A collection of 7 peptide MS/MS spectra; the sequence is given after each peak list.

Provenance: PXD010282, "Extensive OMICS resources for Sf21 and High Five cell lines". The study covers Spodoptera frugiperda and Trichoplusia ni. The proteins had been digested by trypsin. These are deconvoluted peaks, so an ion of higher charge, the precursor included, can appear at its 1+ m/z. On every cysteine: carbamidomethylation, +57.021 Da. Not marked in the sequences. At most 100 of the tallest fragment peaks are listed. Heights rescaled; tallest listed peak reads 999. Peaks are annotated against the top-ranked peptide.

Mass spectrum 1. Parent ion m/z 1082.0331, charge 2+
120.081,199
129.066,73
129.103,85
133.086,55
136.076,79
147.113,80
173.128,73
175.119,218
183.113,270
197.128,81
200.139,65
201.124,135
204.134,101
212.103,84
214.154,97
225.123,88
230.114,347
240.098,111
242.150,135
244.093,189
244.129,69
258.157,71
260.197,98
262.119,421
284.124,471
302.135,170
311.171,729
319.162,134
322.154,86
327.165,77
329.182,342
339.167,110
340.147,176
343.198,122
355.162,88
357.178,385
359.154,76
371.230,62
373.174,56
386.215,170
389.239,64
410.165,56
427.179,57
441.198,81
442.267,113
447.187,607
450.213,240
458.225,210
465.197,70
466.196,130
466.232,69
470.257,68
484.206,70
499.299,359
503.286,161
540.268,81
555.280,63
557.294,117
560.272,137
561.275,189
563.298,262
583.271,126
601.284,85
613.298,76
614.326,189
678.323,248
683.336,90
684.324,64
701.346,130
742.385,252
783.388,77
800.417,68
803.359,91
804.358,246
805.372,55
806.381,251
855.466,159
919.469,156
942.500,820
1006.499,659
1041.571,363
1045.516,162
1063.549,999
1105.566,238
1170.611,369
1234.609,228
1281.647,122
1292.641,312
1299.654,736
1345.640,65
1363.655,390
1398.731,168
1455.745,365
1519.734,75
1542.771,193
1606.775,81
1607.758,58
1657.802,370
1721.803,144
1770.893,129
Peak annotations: {"173.128": "a2", "175.119": "y1", "183.113": "b2-H2O", "201.124": "b2", "244.129": "int. SGV", "258.157": "y2-CH4SO", "311.171": "b3-H2O", "322.154": "y2", "329.182": "b3", "343.198": "int. TQL", "357.178": "int. QLD", "359.154": "int. DSGV", "373.174": "int. LDSG", "386.215": "y3-CH4SO", "442.267": "b4", "450.213": "y3", "458.225": "int. TQLD", "499.299": "y4-CH4SO", "540.268": "b5-NH3", "557.294": "b5", "563.298": "y4", "614.326": "y5-CH4SO", "678.323": "y5", "683.336": "b7-H2O", "684.324": "b7-NH3", "701.346": "b7", "742.385": "y6-CH4SO", "783.388": "b8-NH3", "800.417": "b8", "806.381": "y6", "855.466": "y7-CH4SO", "919.469": "y7", "942.500": "y8-CH4SO", "1006.499": "y8", "1041.571": "y9-CH4SO", "1105.566": "y9", "1170.611": "y10-CH4SO", "1234.609": "y10", "1299.654": "y11-CH4SO", "1345.640": "y11-H2O", "1363.655": "y11", "1398.731": "y12-CH4SO", "1455.745": "y13-CH4SO", "1519.734": "y13", "1542.771": "y14-CH4SO", "1606.775": "y14", "1657.802": "y15-CH4SO", "1721.803": "y15", "1770.893": "y16-CH4SO"}
Matches:
- VTQLDSGVEEVSLQDIQM[+15.9949]R - 99%
Modifications: oxidation on M18
Theoretical neutral mass: 2162.0525 Da
Observed mass: 2162.052 Da
Residues the ladder does not order: V1-T2

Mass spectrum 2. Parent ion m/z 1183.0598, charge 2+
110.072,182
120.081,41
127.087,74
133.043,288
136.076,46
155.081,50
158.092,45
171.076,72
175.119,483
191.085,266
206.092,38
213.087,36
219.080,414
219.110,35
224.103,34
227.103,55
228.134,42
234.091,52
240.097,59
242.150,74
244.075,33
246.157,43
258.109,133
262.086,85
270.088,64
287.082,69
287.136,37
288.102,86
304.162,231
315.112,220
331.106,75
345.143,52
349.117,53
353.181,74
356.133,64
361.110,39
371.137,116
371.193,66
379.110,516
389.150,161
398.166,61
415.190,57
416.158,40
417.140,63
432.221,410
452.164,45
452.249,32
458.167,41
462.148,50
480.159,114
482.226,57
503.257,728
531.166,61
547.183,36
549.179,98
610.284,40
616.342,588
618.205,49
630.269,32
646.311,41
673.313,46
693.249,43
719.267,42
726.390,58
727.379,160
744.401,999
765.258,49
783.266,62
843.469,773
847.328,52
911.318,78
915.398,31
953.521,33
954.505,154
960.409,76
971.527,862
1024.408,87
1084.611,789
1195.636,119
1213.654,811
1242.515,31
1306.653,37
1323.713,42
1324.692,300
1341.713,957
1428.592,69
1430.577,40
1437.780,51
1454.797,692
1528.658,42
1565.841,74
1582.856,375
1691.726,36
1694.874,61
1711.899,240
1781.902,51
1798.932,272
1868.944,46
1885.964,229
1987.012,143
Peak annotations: {"133.043": "imm(C(cam))", "155.081": "b2-CH4SO", "158.092": "y1-NH3", "175.119": "y1", "191.085": "a2", "219.080": "b2", "228.134": "int. QV", "234.091": "int. CT-CO", "240.097": "int. EQ-H2O", "242.150": "int. QL", "244.075": "int. CT-H2O", "258.109": "int. EQ", "262.086": "int. CT", "287.136": "y2-NH3", "304.162": "y2", "315.112": "b3-CH4SO", "331.106": "int. CTS-H2O", "345.143": "int. SEQ", "349.117": "int. CTS", "353.181": "int. EQL-H2O", "371.193": "int. EQL", "379.110": "b3", "415.190": "y3-NH3", "416.158": "b4-CH4SO", "432.221": "y3", "452.164": "a4", "462.148": "b4-H2O", "480.159": "b4", "503.257": "y4", "549.179": "b5-H2O", "616.342": "y5", "719.267": "b7-CH4SO", "726.390": "y6-H2O", "727.379": "y6-NH3", "744.401": "y6", "765.258": "b7-H2O", "783.266": "b7", "843.469": "y7", "847.328": "b8-CH4SO", "911.318": "b8", "953.521": "y8-H2O", "954.505": "y8-NH3", "960.409": "b9-CH4SO", "971.527": "y8", "1024.408": "b9", "1084.611": "y9", "1195.636": "y10-H2O", "1213.654": "y10", "1323.713": "y11-H2O", "1324.692": "y11-NH3", "1341.713": "y11", "1437.780": "y12-NH3", "1454.797": "y12", "1565.841": "y13-NH3", "1582.856": "y13", "1694.874": "y14-NH3", "1711.899": "y14", "1781.902": "y15-NH3", "1798.932": "y15", "1868.944": "y16-NH3", "1885.964": "y16", "1987.012": "y17"}
Matches:
- M[+15.9949]ACTSSEQLQELQVQLAQER - 99%
Modifications: oxidation on M1
Theoretical neutral mass: 2364.1050 Da
Observed mass: 2364.105 Da
Residues the ladder does not order: M1-A2

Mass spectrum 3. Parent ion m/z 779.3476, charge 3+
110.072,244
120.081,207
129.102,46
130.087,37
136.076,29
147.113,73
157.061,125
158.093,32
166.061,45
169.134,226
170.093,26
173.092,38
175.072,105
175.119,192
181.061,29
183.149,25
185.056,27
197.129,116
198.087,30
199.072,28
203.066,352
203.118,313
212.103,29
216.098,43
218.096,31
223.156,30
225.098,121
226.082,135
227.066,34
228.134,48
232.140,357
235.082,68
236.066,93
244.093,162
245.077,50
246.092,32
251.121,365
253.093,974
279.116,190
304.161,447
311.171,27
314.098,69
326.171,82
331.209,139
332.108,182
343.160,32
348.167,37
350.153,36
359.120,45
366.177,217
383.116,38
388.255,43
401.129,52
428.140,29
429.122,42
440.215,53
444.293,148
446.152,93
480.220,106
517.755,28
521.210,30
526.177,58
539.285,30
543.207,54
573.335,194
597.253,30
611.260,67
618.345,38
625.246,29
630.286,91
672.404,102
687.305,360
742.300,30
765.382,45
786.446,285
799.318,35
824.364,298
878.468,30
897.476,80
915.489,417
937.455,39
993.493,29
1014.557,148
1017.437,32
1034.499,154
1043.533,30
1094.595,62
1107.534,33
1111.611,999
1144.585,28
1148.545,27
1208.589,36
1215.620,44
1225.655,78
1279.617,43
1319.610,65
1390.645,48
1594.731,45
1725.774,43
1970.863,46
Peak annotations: {"110.072": "imm(H)", "120.081": "imm(F)", "158.093": "y1-NH3", "175.119": "y1", "225.098": "a2", "235.082": "b2-H2O", "253.093": "b2", "304.161": "y2", "348.167": "b3-H2O", "359.120": "int. NDE", "366.177": "b3", "480.220": "b4", "517.755": "y9^2", "611.260": "b5", "630.286": "y5", "687.305": "y6", "742.300": "b6", "799.318": "b7", "824.364": "y7", "937.455": "y8", "1017.437": "b9", "1034.499": "y9", "1148.545": "y10", "1319.610": "y12", "1390.645": "y13", "1594.731": "y15", "1725.774": "y16", "1970.863": "y18"}
Matches:
- DHINMMGFAGNNPLHGPNDER - 99%
Modifications: none
Theoretical neutral mass: 2335.0222 Da
Observed mass: 2335.021 Da
Residues the ladder does not order: D1-H2, G10-N11, P17-D19

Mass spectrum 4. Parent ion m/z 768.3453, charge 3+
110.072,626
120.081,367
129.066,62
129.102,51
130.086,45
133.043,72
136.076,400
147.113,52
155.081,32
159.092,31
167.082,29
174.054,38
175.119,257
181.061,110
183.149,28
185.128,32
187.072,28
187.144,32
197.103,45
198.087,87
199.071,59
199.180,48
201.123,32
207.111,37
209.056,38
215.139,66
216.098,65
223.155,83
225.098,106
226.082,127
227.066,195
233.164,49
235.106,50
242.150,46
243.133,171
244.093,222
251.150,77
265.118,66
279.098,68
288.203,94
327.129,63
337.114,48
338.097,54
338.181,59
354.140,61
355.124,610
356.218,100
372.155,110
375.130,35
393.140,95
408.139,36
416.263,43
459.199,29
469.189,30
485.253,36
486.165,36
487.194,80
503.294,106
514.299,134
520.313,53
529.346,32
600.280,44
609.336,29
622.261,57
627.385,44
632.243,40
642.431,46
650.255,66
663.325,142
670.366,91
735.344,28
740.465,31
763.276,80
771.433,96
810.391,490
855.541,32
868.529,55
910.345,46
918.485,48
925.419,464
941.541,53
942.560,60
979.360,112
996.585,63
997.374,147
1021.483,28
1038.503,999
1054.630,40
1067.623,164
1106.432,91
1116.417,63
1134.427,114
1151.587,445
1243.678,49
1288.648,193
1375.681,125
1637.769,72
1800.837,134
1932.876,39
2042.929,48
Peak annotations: {"110.072": "imm(H)", "120.081": "imm(F)", "133.043": "imm(C(cam))", "136.076": "imm(Y)", "175.119": "y1", "197.103": "int. SH-CO", "207.111": "int. FS-CO", "216.098": "a2", "223.155": "int. HI-CO", "225.098": "int. SH", "226.082": "b2-H2O", "227.066": "b2-NH3", "235.106": "int. FS", "242.150": "int. QL", "244.093": "b2", "251.150": "int. HI", "279.098": "int. YD", "288.203": "y2", "338.181": "int. SHI", "354.140": "b3-H2O", "355.124": "b3-NH3", "372.155": "b3", "375.130": "int. DQM", "416.263": "y3", "485.253": "int. FSHI", "486.165": "b4-NH3", "487.194": "int. DFSH", "503.294": "y4", "663.325": "y5", "763.276": "b6-H2O", "810.391": "y6", "910.345": "b7-H2O", "925.419": "y7", "997.374": "b8-H2O", "1021.483": "y8-NH3", "1038.503": "y8", "1134.427": "b9-H2O", "1151.587": "y9", "1288.648": "y10", "1375.681": "y11", "1637.769": "y13", "1800.837": "y14"}
Matches:
- QDQMYDFSHILDFCSQLR - 99%
Modifications: only the fixed ones
Theoretical neutral mass: 2302.0147 Da
Observed mass: 2302.014 Da
Residues the ladder does not order: Q1-D2, D6-F7

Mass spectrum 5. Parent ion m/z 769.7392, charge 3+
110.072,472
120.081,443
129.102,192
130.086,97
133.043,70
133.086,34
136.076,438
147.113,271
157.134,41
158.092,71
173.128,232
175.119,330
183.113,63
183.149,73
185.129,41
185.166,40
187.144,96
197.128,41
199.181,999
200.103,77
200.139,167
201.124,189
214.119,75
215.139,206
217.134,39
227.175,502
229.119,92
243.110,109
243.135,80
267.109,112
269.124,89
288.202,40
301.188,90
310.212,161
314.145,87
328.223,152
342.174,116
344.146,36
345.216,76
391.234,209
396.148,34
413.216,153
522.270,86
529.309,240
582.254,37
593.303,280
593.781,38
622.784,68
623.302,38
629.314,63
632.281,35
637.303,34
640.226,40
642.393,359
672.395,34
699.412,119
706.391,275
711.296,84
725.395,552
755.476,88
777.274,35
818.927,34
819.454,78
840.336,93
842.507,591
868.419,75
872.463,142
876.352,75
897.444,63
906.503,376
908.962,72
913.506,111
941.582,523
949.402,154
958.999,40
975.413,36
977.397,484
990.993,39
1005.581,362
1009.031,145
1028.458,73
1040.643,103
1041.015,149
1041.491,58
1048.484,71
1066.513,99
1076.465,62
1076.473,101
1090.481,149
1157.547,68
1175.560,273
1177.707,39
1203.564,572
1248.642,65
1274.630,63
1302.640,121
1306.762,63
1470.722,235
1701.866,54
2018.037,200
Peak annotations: {"110.072": "imm(H)", "158.092": "y1-NH3", "175.119": "y1", "199.181": "a2", "227.175": "b2", "288.202": "y2", "310.212": "b3-H2O", "328.223": "b3", "344.146": "int. VDE", "396.148": "int. EHE", "522.270": "y4", "529.309": "y5-CH4SO", "593.303": "y5", "642.393": "y6-CH4SO", "706.391": "y6", "755.476": "y7-CH4SO", "818.927": "y14^2", "842.507": "y8-CH4SO", "906.503": "y8", "941.582": "y9-CH4SO", "1005.581": "y9", "1040.643": "y10-CH4SO", "1041.015": "y18^2", "1048.484": "b9-H2O", "1066.513": "b9", "1177.707": "y11-CH4SO", "1203.564": "b10", "1274.630": "a11", "1302.640": "b11", "1470.722": "b13-H2O"}
Matches:
- ILTVDEHEEHVVSIIASM[+15.9949]LR - 99%
Modifications: oxidation on M18
Theoretical neutral mass: 2306.1940 Da
Observed mass: 2306.196 Da
Residues the ladder does not order: V4-E6, H7-E9, S13-I14, S17-M18

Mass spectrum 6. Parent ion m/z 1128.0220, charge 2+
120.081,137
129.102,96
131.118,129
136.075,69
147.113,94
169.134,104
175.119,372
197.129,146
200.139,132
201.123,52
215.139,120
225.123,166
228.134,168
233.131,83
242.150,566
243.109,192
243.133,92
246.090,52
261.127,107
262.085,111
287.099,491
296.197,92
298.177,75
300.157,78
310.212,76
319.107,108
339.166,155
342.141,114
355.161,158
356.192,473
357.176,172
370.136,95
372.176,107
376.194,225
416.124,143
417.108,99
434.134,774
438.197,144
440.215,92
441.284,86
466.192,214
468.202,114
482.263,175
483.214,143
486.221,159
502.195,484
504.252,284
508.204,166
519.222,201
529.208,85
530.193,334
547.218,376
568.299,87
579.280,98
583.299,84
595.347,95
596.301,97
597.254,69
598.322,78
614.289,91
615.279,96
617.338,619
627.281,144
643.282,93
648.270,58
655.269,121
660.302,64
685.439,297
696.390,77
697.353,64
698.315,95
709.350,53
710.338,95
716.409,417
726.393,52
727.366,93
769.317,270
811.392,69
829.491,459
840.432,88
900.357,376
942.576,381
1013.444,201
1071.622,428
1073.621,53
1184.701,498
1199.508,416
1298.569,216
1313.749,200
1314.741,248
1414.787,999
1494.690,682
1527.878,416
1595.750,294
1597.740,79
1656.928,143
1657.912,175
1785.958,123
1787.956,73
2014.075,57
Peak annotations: {"120.081": "imm(F)", "129.102": "y1-H2O", "147.113": "y1", "287.099": "b3", "296.197": "int. PVV", "298.177": "int. TPV", "300.157": "int. GEI", "319.107": "int. GNM[+15.9949]", "370.136": "b4-CH4SO", "416.124": "b4-H2O", "417.108": "b4-NH3", "434.134": "b4", "482.263": "int. PVVGE", "508.204": "y4", "519.222": "a5", "529.208": "b5-H2O", "530.193": "b5-NH3", "547.218": "b5", "595.347": "int. PVVGEI", "596.301": "b6-CH4SO", "643.282": "b6-NH3", "655.269": "y5", "660.302": "b6", "697.353": "b7-CH4SO", "769.317": "y6", "900.357": "y7", "1013.444": "y8", "1199.508": "y10", "1298.569": "y11", "1494.690": "y13", "1595.750": "y14"}
Matches:
- DGNM[+15.9949]LITPVVGEIMNFDMDK - 99%
Modifications: oxidation on M4
Theoretical neutral mass: 2254.0320 Da
Observed mass: 2254.029 Da
Residues the ladder does not order: D1-N3, P8-V9, G11-E12, D17-D19

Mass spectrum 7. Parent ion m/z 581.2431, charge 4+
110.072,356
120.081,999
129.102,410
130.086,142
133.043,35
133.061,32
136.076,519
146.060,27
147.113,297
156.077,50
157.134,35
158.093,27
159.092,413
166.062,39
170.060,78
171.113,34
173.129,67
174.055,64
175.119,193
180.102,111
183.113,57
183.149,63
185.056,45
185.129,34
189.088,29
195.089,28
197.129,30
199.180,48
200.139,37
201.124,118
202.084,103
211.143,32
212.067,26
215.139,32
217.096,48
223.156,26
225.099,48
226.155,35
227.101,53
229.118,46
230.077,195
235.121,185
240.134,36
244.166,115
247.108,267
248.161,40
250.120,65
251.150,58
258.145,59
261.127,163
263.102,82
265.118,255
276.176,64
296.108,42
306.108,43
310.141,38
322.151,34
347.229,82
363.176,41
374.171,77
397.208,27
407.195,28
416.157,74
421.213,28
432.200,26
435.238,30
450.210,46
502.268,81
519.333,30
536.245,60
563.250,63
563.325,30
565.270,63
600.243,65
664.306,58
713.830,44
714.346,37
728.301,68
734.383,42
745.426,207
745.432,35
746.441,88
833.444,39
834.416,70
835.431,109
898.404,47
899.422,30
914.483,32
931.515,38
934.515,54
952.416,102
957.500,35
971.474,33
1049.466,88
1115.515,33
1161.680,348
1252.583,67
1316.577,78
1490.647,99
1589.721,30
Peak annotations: {"110.072": "imm(H)", "120.081": "imm(F)", "136.076": "imm(Y)", "158.093": "y1-NH3", "175.119": "y1", "265.118": "a2", "536.245": "y4-CH4SO", "600.243": "y4", "664.306": "y5-CH4SO", "728.301": "y5", "898.404": "y7", "1115.515": "y10-CH4SO", "1252.583": "y11-CH4SO", "1316.577": "y11", "1490.647": "y13"}
Matches:
- EYFDNYSSHGSHGLQYM[+15.9949]DR - 90%
Modifications: oxidation on M17
Theoretical neutral mass: 2320.9444 Da
Observed mass: 2320.943 Da
Residues the ladder does not order: E1-Y6, H9-H12, G13-L14, Y16-D18